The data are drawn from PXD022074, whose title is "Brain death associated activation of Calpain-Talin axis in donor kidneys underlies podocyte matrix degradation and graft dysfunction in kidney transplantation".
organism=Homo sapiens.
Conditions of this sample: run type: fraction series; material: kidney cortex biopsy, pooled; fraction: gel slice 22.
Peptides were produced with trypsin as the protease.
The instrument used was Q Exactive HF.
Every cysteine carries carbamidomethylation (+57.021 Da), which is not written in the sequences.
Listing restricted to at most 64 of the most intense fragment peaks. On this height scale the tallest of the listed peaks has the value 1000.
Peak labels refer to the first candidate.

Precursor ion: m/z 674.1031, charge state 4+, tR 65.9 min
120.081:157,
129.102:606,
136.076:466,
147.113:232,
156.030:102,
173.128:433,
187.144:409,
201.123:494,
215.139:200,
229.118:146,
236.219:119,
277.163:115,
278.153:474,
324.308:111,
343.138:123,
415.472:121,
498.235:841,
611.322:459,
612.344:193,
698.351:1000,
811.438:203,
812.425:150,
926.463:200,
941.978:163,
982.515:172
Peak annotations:
147.11  y_1 +K
278.15  y_2 +M
498.24  y_4 +GY
611.32  y_5 +L
698.35  y_6 +S
811.44  y_7 +L
926.46  y_8 +D
215.14  b_2 +LT
612.34  b_5 +LFH
941.98  b_17(2+)
129.10  y_1-H2O
187.14  a_2
173.13  TV-CO internal
201.12  TV internal
229.12  VE internal
120.08  immonium F
136.08  immonium Y
Sequences that fit:
1) LTLFHIEQGKTVEEAADLSLGYMK - 0.90
Modified residues: none | Calculated mass: 2692.3782 Da | Mass error: +1.9 ppm | Taxon: Homo sapiens | Measured neutral mass: 2692.383 Da